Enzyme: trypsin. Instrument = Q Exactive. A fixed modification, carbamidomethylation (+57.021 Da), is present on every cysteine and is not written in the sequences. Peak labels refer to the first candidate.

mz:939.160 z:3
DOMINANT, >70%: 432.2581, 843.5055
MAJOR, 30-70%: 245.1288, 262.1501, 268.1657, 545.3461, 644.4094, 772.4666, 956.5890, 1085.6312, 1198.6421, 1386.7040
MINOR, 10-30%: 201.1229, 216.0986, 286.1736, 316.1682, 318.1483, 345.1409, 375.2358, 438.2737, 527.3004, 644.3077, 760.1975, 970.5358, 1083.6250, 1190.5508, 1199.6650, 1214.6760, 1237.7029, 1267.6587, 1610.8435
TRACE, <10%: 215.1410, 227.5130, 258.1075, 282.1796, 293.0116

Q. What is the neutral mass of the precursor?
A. Applying (m/z − 1.00728) × 3 yields 2814.458 Da.

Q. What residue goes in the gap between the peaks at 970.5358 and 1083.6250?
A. A residue mass of 113.0841, that of leucine or isoleucine (L/I), matches the observed gap of 113.0892.

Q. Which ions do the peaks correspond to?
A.
262.1501,y2
375.2358,y3
432.2581,y4
545.3461,y5
644.4094,y6
772.4666,y7
843.5055,y8
956.5890,y9
1085.6312,y10
1214.6760,y11
286.1736,b3
970.5358,b9
1083.6250,b10
1198.6421,b11
1386.7040,b13
268.1657,b3-H2O
438.2737,b5-H2O
201.1229,int TV
215.1410,int LT
216.0986,int SQ
258.1075,int QE
345.1409,int SQE
527.3004,int LHYL

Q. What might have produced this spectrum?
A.
#1 ALTVATLHYLDGMSQEEIAQVLGLSR 99%

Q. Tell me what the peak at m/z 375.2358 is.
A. It is y3 at m/z 375.2358: the last 3 residues (LSR), charge 1+.

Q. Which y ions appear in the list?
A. y2, y3, y4, y5, y6, y7, y8, y9, y10 and y11.